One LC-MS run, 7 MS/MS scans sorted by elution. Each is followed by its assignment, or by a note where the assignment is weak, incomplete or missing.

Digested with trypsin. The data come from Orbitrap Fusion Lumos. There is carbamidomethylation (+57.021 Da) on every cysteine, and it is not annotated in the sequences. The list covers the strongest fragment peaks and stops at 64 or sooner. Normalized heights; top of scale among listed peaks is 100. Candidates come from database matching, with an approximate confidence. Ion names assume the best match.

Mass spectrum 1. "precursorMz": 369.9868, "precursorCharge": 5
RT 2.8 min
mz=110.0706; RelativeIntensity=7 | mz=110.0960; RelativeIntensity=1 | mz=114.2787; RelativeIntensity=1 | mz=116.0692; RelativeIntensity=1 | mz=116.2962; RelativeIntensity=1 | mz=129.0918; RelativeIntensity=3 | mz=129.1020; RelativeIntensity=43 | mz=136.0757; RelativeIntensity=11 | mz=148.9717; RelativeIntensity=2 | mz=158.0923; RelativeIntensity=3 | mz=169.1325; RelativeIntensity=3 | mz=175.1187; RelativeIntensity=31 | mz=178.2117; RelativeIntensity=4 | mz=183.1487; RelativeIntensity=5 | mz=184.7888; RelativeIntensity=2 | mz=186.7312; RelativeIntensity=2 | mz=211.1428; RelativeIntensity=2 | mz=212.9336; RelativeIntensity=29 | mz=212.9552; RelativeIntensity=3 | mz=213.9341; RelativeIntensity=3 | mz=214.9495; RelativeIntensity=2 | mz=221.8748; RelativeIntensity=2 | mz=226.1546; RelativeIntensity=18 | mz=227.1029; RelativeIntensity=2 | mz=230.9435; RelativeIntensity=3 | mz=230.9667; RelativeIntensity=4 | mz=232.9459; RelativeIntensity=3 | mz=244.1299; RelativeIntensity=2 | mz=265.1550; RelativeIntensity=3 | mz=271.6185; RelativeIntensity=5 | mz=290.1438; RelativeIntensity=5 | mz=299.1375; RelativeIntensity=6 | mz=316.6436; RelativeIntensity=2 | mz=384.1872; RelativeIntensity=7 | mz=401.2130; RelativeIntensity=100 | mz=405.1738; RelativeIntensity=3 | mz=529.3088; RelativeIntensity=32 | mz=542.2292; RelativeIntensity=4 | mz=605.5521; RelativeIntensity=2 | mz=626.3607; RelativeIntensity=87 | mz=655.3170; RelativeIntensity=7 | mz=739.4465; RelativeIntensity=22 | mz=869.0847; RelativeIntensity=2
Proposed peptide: no peptide assigned
Neutral mass: 1844.898 Da

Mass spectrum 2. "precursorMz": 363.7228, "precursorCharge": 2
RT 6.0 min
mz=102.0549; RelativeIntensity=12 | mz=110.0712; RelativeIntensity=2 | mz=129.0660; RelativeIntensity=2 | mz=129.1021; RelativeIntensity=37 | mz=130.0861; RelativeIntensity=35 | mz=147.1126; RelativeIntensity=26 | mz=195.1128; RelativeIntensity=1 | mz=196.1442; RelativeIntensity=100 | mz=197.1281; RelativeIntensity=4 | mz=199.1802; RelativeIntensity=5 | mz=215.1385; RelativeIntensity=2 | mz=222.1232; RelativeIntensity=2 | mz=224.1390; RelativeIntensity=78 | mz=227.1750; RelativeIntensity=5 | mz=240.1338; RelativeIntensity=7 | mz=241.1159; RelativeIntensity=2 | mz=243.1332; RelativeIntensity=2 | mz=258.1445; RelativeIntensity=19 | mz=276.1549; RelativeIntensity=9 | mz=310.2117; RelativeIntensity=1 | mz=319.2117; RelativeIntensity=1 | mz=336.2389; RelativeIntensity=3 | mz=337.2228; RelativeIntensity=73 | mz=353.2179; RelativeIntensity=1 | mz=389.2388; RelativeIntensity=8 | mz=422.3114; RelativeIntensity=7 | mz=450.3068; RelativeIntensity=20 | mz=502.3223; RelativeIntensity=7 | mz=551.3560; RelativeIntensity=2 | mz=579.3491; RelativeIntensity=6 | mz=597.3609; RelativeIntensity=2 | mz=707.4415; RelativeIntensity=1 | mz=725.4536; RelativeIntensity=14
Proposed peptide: unassigned
Neutral mass: 725.431 Da

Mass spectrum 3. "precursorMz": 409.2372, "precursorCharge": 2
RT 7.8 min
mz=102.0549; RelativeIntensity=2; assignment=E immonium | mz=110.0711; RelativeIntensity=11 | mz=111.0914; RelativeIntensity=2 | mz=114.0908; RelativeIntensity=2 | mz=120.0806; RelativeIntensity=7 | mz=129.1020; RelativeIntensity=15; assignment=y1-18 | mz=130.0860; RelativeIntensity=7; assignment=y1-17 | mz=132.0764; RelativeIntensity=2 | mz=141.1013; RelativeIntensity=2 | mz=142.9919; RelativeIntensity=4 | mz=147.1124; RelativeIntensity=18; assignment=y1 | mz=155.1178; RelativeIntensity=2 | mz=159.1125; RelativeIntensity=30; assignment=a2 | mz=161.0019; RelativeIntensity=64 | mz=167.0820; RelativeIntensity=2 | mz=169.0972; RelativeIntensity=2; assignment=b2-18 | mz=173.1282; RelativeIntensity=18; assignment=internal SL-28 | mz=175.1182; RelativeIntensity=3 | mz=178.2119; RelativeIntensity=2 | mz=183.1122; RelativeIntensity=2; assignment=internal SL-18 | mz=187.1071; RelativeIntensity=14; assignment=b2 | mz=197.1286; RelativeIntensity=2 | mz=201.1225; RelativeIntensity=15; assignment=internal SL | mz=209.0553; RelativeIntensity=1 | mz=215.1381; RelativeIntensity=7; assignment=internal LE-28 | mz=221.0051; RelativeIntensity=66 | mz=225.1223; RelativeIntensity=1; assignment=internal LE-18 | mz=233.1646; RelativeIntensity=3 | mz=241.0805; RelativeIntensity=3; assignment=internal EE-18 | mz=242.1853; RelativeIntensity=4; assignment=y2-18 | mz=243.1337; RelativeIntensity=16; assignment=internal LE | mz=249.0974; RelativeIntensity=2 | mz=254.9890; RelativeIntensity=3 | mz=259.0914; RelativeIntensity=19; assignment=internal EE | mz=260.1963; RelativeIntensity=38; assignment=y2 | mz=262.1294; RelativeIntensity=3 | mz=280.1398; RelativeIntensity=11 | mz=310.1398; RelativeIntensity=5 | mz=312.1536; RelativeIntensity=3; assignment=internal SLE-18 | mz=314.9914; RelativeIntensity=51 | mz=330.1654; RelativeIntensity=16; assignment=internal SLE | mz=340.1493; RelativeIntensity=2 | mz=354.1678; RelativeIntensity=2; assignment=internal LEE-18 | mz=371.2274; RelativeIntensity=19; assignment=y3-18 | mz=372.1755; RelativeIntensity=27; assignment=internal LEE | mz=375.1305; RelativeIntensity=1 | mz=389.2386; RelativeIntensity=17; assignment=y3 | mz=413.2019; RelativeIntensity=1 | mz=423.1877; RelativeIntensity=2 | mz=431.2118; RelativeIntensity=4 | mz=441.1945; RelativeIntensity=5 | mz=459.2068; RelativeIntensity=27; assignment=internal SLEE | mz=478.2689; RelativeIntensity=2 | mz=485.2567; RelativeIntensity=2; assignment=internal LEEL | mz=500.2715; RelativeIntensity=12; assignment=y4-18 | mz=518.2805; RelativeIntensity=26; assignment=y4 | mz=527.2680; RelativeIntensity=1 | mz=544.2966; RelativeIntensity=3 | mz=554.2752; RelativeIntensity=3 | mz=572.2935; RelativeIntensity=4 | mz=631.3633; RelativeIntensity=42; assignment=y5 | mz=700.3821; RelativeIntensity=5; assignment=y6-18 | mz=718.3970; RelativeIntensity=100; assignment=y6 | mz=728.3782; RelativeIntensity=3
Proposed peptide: VSLEELK
Assignment confidence: 85%
Alternatives: VSIEELK 10%
Calculated mass: 816.4593 Da; Bonds covered: 6 of 6; Neutral mass: 816.460 Da; Order not shown by the fragments: none

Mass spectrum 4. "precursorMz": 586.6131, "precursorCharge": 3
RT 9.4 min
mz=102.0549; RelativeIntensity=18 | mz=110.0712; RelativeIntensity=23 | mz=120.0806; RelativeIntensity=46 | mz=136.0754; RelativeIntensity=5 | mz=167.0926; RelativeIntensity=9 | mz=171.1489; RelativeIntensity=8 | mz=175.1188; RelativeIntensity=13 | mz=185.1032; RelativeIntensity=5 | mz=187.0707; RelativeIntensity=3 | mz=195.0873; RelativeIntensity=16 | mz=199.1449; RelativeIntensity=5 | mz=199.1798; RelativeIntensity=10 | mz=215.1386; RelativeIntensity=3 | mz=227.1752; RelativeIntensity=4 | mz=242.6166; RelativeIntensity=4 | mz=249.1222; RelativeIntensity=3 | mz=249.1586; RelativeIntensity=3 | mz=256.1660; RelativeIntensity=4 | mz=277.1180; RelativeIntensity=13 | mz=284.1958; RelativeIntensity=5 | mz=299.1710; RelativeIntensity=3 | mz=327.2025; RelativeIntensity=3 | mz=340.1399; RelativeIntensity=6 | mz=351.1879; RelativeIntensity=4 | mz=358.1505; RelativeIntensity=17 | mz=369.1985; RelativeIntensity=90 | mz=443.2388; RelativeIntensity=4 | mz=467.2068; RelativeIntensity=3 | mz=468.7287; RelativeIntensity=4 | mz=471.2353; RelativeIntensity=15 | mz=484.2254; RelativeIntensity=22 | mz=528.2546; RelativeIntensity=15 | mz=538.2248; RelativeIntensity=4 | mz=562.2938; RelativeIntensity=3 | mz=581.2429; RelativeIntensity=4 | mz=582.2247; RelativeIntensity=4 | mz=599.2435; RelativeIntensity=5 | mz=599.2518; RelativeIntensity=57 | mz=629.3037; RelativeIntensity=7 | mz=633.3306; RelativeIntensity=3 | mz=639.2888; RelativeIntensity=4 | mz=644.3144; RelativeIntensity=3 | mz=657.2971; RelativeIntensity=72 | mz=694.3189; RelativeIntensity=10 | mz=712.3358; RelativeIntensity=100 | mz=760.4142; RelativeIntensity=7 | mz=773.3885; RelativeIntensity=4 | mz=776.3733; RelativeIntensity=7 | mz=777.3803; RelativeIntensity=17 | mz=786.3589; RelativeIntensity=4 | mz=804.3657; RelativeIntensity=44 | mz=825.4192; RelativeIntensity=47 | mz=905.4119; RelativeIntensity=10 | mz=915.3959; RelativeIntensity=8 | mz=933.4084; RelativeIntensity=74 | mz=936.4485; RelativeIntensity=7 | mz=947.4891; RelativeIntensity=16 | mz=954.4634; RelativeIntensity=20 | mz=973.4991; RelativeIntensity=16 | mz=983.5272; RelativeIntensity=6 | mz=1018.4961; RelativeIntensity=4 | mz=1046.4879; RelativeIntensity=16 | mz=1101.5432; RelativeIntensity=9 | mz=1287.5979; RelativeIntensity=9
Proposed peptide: unassigned
Neutral mass: 1756.817 Da

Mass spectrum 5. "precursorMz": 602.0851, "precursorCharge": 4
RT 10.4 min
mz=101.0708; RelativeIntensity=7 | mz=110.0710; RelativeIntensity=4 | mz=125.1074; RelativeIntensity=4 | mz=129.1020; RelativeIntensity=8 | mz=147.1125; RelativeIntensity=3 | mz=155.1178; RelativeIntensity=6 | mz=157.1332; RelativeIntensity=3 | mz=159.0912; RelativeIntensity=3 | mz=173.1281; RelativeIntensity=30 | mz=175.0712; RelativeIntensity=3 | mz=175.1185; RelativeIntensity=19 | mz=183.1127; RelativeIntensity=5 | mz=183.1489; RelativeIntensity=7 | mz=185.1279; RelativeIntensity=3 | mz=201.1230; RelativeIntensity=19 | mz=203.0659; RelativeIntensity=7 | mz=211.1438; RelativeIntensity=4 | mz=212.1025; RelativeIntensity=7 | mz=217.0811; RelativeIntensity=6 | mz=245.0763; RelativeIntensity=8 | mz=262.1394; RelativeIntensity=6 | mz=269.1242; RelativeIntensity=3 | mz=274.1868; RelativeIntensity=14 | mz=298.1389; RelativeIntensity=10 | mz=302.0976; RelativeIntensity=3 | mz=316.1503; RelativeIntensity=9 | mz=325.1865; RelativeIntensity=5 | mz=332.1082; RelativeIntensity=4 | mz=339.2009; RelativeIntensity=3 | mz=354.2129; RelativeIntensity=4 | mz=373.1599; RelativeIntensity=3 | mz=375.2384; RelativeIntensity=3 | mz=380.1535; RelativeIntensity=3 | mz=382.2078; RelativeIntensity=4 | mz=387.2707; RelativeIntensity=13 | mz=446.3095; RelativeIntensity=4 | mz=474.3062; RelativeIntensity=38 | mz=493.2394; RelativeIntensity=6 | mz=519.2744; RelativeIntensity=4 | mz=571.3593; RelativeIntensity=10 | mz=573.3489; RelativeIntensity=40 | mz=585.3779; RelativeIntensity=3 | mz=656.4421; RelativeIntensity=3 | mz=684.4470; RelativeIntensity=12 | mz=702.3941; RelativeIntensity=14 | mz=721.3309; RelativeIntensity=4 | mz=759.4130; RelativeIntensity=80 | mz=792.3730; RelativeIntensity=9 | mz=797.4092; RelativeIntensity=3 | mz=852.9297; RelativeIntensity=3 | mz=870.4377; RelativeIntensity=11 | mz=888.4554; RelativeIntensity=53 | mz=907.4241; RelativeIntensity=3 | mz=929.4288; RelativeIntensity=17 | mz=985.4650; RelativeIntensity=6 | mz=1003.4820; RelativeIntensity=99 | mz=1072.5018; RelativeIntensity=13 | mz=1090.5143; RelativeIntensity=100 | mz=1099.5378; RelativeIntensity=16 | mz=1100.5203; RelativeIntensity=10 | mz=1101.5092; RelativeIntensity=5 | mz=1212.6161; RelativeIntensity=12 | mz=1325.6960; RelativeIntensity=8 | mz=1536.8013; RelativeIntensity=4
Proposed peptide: unassigned
Neutral mass: 2404.311 Da

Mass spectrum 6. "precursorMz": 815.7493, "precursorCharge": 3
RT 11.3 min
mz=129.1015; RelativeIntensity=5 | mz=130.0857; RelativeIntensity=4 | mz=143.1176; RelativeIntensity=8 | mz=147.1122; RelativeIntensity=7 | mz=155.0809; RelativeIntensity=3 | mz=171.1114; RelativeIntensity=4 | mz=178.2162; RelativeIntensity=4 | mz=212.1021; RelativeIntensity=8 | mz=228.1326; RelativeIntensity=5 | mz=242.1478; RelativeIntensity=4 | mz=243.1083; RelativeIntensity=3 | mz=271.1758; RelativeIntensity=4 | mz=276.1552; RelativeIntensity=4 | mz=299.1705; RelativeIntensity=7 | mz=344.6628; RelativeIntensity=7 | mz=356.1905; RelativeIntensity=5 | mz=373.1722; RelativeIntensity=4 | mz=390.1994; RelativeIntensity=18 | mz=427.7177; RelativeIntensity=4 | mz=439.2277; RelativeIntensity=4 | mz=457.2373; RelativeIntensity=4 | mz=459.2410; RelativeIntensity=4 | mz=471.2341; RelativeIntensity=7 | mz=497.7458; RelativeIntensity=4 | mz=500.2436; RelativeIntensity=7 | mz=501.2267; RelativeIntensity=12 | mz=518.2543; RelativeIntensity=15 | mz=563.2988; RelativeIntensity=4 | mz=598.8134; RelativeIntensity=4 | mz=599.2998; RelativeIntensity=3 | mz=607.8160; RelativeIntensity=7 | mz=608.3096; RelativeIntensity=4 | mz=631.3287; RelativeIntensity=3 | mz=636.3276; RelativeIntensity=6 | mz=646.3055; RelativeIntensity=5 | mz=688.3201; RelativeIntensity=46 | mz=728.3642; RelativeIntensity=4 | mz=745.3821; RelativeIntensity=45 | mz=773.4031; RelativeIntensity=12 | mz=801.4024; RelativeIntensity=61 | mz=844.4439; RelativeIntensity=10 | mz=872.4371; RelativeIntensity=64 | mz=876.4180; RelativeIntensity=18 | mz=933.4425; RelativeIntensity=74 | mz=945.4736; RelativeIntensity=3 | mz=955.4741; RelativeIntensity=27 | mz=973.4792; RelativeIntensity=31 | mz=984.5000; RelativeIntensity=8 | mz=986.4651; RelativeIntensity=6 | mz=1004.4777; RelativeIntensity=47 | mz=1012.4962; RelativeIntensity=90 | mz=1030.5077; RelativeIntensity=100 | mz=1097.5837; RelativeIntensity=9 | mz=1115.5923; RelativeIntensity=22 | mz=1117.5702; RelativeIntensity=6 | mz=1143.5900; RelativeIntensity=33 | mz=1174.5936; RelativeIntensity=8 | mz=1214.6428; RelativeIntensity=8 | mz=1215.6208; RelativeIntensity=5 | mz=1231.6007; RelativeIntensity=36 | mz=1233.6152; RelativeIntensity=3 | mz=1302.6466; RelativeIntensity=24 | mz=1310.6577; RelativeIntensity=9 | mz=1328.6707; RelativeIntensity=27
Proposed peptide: unassigned
Neutral mass: 2444.226 Da

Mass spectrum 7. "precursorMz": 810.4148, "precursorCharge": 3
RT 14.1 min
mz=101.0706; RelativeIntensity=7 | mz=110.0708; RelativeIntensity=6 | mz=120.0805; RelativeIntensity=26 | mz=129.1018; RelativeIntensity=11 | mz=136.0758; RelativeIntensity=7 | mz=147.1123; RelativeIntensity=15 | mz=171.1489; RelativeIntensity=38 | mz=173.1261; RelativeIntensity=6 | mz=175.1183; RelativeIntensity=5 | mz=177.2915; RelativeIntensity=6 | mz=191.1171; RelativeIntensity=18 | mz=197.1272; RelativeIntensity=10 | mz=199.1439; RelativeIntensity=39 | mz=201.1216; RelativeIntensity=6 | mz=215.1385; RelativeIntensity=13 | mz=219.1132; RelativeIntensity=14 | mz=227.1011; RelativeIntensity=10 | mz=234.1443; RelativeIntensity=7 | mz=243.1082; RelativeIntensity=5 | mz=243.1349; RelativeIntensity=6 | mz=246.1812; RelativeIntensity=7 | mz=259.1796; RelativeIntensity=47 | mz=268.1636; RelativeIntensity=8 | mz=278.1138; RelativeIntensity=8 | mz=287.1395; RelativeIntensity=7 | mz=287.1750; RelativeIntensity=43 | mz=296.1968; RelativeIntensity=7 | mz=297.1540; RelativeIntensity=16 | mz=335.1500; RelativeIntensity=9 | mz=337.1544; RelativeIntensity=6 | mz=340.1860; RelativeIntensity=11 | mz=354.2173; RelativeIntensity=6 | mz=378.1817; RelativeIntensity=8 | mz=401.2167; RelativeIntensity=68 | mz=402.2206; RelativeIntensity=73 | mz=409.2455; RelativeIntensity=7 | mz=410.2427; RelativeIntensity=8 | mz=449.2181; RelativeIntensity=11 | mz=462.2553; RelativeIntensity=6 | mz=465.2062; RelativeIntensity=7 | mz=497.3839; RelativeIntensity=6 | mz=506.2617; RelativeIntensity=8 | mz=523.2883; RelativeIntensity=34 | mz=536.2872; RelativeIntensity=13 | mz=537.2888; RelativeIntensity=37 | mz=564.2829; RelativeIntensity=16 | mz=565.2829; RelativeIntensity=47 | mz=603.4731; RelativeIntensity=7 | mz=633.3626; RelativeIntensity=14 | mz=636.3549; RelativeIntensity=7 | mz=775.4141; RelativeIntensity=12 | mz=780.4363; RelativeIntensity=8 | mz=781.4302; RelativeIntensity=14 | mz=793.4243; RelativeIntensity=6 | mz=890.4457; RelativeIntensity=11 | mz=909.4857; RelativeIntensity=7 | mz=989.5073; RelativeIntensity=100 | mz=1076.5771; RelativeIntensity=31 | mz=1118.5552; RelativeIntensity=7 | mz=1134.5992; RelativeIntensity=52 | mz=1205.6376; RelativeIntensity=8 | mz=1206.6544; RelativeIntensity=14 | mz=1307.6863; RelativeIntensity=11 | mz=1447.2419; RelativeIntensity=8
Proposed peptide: unknown
Neutral mass: 2428.223 Da